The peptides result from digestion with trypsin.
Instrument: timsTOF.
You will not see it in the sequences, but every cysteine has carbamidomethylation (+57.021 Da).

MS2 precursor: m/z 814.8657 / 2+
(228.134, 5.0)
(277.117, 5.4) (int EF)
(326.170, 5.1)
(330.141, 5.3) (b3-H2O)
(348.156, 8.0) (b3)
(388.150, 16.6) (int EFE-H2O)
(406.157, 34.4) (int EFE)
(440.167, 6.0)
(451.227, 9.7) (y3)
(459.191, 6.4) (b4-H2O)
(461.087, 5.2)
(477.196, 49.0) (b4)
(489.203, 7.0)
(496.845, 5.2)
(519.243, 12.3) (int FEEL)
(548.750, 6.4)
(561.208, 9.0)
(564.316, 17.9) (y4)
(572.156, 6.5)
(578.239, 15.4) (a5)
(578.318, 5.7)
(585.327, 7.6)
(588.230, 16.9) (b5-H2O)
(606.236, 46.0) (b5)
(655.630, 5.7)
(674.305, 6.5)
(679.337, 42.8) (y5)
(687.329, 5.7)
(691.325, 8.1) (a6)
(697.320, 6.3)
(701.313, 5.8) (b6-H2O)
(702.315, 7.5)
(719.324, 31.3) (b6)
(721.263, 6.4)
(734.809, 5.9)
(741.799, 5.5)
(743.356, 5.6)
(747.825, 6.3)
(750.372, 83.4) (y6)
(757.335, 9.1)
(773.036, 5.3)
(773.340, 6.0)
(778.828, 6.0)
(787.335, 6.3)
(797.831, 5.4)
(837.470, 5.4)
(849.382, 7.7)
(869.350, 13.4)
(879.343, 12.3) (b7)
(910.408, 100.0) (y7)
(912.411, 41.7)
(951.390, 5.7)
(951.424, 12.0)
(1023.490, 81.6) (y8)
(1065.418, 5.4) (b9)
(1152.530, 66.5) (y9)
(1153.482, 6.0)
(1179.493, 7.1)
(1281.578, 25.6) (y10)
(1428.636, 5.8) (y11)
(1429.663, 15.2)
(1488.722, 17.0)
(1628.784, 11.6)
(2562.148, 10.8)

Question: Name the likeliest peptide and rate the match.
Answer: AEFEELCADLFER
Certainty: confident, 99%
Runners-up: none in contention